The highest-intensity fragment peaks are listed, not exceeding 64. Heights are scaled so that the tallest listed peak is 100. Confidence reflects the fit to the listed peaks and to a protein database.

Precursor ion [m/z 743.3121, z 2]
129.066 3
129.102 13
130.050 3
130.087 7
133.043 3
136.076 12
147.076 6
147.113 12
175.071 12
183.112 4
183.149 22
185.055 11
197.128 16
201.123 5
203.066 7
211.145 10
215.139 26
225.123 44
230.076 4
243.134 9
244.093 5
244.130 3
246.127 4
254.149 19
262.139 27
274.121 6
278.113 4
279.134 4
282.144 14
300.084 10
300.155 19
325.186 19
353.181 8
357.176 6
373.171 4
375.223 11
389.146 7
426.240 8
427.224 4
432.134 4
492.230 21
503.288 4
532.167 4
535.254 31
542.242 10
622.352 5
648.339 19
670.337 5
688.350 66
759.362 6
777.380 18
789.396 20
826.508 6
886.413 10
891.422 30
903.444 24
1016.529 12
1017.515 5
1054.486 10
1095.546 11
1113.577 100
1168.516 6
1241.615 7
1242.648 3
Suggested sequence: DSDNYNELC(cam)LDK
Estimated confidence: confident, 99%
Theoretical neutral mass: 1484.6089 Da; Precursor error: +0.5 ppm; Intensity explained: 30%; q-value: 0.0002; Protein match: Fibrillin-2 (LOC100577456, A0A7M7MRJ5); Species: Apis mellifera; Precursor neutral mass: 1484.610 Da; Residues whose order the peaks leave open: D1-S2, D3-N4
Assignments: 129.102 y1-H2O | 130.087 y1-NH3 | 133.043 immonium C(cam) | 136.076 immonium Y | 147.113 y1 | 175.071 a2 | 185.055 b2-H2O | 203.066 b2 | 244.130 y2-H2O | 262.139 y2 | 300.084 b3-H2O | 357.176 int. NEL | 375.223 y3 | 389.146 int. C(cam)LD | 432.134 b4 | 535.254 y4 | 648.339 y5 | 777.380 y6 | 891.422 y7 | 1054.486 y8
Another precursor seems to contribute: ELGAPLNTPVTEDK [z=2] - 243.134 b2 | 300.155 b3 | 492.230 y4 | 688.350 y6 | 789.396 y7 | 903.444 y8 | 1016.529 y9 | 1113.577 y10

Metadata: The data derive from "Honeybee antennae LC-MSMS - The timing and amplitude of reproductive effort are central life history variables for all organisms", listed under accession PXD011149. The sample analysed here came from Apis mellifera. Digestion was done with trypsin. The mass spectrometer was Q Exactive.